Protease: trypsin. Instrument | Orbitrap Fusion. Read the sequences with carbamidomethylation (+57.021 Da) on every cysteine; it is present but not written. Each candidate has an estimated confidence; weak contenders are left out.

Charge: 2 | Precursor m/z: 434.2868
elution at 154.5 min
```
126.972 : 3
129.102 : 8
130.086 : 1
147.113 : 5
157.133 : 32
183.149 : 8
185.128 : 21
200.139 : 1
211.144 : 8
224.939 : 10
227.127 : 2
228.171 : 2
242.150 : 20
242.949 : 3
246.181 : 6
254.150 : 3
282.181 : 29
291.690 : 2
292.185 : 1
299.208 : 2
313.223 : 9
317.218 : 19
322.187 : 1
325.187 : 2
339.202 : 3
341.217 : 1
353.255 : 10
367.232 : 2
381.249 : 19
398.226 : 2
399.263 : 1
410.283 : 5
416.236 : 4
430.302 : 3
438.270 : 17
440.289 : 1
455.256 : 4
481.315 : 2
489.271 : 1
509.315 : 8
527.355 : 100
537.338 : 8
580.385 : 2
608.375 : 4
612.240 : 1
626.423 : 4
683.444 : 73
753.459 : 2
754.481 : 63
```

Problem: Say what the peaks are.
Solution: 129.102 y1-H2O, 130.086 y1-NH3, 147.113 y1, 157.133 a2, 183.149 int. PI-CO, 185.128 b2, 211.144 int. PI, 228.171 y2-H2O, 242.150 b3, 246.181 y2, 254.150 int. GVP, 282.181 int. PIA, 299.208 y3-H2O, 313.223 a4, 317.218 y3, 325.187 int. AGVP, 341.217 b4, 367.232 int. GVPI, 381.249 int. VPIA, 430.302 y4, 438.270 b5, 527.355 y5, 626.423 y6, 683.444 y7, 754.481 y8

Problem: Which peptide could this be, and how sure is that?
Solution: LAGVPIAVK - 99%

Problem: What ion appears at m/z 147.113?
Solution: For m/z 147.113, the assignment is y1: the last residue (K), charge 1+.